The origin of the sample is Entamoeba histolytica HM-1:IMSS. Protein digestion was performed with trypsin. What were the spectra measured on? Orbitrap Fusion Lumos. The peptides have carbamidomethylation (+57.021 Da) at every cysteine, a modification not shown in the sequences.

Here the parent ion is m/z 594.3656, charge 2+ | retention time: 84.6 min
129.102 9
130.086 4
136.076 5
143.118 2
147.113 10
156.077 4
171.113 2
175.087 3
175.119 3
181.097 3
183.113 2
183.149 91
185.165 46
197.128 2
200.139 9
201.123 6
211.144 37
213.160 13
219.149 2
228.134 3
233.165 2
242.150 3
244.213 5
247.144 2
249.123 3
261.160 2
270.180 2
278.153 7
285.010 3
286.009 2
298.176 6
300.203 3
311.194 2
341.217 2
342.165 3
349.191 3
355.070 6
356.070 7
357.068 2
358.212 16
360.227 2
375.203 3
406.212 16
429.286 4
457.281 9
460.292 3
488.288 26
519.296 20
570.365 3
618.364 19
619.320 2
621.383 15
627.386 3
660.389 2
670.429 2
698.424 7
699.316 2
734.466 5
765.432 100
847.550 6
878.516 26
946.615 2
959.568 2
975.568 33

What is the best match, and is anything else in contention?
LVPIFVLGAMK
Posterior probability: 99%

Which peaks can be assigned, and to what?
  129.10 y1-H2O
  130.09 y1-NH3
  143.12 internal LG-CO
  147.11 y1
  171.11 internal LG
  183.15 internal PI-CO
  185.17 a2
  197.13 internal VP
  211.14 internal PI
  213.16 b2
  219.15 internal FV-CO
  233.17 internal IF-CO
  242.15 internal LGA
  247.14 internal FV
  261.16 internal IF
  270.18 internal VLG
  278.15 y2
  341.22 internal VLGA
  349.19 y3
  358.21 internal PIF
  360.23 internal IFV
  406.21 y4
  457.28 internal VPIF
  488.29 y9²⁺
  519.30 y5
  570.37 b5
  618.36 y6
  627.39 internal PIFVLG
  765.43 y7
  878.52 y8
  975.57 y9

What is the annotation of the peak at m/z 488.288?
m/z: 488.288 | Ion: y9²⁺ | Description: the last 9 residues (PIFVLGAMK), charge 2+

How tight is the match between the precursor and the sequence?
Theoretical m/z = 594.3647, thus error = +1.6 ppm.

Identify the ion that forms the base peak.
The peak at m/z 765.432 belongs to y7, i.e. the last 7 residues (FVLGAMK), charge 1+.

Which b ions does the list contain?
b2 and b5.